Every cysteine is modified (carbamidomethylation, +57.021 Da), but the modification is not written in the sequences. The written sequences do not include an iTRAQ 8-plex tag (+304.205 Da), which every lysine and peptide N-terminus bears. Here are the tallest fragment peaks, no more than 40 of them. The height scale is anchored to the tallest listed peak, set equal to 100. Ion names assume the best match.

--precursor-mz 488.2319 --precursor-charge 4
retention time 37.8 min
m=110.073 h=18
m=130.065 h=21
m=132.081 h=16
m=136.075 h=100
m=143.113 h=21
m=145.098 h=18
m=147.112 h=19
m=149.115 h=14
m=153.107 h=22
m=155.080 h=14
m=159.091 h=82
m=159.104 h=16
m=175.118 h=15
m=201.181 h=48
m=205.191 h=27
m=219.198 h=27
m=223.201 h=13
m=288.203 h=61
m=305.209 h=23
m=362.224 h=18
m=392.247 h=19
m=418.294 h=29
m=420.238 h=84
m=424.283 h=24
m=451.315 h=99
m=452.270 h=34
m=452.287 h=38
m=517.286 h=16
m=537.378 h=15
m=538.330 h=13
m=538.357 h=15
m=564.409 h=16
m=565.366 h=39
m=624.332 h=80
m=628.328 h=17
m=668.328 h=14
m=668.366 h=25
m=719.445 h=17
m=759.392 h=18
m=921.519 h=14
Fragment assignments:
- y1, 175.118
- y2, 288.203
- b1, 420.238
- b2, 517.286
- a1, 392.247
- Imm-H, 110.073
- Imm-Y, 136.075
- Imm-W, 159.091
Plausible peptides:
1) DPWYDWDHQDLR (high)
PTMs: only the fixed ones
Theoretical neutral mass: 1948.9011 Da
Bond coverage: 4 of 11
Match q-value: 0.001
Organism: Felis catus
Precursor neutral mass: 1948.898 Da
Order not fixed by the main ion series: W3-D10

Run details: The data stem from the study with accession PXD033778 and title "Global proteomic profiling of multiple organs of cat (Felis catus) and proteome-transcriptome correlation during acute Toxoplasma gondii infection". The sample material stems from Felis catus. Recorded for this sample: time: 7 days post-infection. For digestion, trypsin was used. The instrument in this experiment was TripleTOF 5600.